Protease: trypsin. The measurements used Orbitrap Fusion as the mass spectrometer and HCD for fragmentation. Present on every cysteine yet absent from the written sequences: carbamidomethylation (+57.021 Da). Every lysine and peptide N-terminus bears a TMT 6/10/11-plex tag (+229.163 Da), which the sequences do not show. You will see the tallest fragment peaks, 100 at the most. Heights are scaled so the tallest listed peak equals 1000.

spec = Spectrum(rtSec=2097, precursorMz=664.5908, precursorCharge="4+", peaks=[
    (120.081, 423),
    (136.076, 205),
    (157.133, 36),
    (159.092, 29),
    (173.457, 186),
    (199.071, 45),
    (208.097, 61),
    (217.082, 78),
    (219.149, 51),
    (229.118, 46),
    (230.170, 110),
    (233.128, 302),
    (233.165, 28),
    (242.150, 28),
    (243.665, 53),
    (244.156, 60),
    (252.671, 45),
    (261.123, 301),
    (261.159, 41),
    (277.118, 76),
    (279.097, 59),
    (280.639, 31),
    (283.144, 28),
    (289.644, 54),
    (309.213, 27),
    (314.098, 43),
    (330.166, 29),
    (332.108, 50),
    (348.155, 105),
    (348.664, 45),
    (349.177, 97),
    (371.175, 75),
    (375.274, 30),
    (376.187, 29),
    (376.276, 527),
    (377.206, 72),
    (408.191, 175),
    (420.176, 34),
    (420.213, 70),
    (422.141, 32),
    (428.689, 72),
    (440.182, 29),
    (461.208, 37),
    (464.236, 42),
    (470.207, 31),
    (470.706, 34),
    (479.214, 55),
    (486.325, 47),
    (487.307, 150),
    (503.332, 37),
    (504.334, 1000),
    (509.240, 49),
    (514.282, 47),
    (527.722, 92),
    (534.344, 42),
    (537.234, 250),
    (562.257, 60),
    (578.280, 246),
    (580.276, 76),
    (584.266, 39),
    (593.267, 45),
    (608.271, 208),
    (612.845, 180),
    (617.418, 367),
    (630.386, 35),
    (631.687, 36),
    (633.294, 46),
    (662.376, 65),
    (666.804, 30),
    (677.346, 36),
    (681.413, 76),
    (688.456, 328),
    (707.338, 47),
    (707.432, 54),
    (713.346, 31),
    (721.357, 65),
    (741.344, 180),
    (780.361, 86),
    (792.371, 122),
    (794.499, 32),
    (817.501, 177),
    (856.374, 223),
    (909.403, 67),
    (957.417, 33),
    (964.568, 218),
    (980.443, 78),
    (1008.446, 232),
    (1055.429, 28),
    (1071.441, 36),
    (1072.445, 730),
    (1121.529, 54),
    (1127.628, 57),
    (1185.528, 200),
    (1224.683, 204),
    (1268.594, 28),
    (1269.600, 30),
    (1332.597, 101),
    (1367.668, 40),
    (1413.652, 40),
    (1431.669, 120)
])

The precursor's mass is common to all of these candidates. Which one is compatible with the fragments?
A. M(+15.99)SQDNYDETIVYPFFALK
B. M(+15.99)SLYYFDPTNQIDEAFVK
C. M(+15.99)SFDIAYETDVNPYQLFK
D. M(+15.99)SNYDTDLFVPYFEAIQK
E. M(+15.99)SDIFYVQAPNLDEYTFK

Chosen: D (M(+15.99)SNYDTDLFVPYFEAIQK). Compare the matched b and y ions: 3 for A, 3 for B, 3 for C, 22 for D and 3 for E.

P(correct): 0.99
Labelled peaks: 120.081: imm(F) | 136.076: imm(Y) | 199.071: int(DT-18) | 217.082: int(DT) | 229.118: int(DL) | 230.170: whole tag | 233.128: int(PY-28) | 233.165: int(LF-28) | 242.150: int(IQ) | 244.156: y(2)-17^2 | 252.671: y(2)^2 | 261.123: int(PY) | 261.159: int(LF) | 277.118: int(FE) | 279.097: int(YD) | 309.213: y(3)^2 | 314.098: int(DTD-18) | 330.166: int(TDL) | 332.108: int(DTD) | 348.155: int(FEA) | 376.187: int(DLF) | 376.276: y(1) | 377.206: b(1) | 408.191: int(PYF) | 440.182: int(YFE) | 464.236: b(2) | 486.325: y(2)-18 | 487.307: y(2)-17 | 504.334: y(2) | 514.282: b(3)-64 | 537.234: int(PYFE) | 578.280: b(3) | 608.271: int(PYFEA) | 612.845: y(8)^2 | 617.418: y(3) | 662.376: y(9)^2 | 677.346: b(4)-64 | 688.456: y(4) | 713.346: a(4) | 721.357: int(PYFEAI) | 741.344: b(4) | 792.371: b(5)-64 | 817.501: y(5) | 856.374: b(5) | 957.417: b(6) | 964.568: y(6) | 1008.446: b(7)-64 | 1072.445: b(7) | 1121.529: b(8)-64 | 1127.628: y(7) | 1185.528: b(8) | 1224.683: y(8) | 1268.594: b(9)-64 | 1269.600: b(9)-64 13C | 1332.597: b(9) | 1367.668: b(10)-64 | 1413.652: b(10)-18 | 1431.669: b(10)